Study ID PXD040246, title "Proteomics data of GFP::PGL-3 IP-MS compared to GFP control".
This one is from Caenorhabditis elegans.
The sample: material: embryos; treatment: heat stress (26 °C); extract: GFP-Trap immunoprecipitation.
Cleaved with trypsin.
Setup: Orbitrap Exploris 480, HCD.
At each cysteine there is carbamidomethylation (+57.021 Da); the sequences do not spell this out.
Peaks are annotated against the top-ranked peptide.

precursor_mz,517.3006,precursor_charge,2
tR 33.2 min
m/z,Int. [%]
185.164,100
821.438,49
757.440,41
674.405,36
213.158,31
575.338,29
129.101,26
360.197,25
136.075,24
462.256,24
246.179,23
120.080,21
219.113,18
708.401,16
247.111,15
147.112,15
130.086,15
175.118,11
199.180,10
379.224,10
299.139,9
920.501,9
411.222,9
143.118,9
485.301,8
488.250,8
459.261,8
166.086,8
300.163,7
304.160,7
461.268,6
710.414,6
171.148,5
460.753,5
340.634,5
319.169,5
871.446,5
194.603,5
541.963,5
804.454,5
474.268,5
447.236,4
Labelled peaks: 147.11 = y1, 246.18 = y2, 462.26 = y4, 575.34 = y5, 674.41 = y6, 821.44 = y7, 411.22 = y7^2, 920.50 = y8, 460.75 = y8^2, 213.16 = b2, 360.20 = b3, 459.26 = b4, 129.10 = y1-18, 130.09 = y1-17, 757.44 = y7-64, 379.22 = y7-64^2, 185.16 = a2, 485.30 = p-64^2, 219.11 = int VM[Oxidation]-28, 247.11 = int VM[Oxidation]
Plausible peptides: {"LVM[Oxidation]VISEVK": "99%"}
Modified residues: oxidation on M3 | Elemental formula: C46H84N10O14S | Calculated mass: 1032.5889 Da | Cleavages seen: 7 of 8 | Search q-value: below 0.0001 | Neutral mass: 1032.587 Da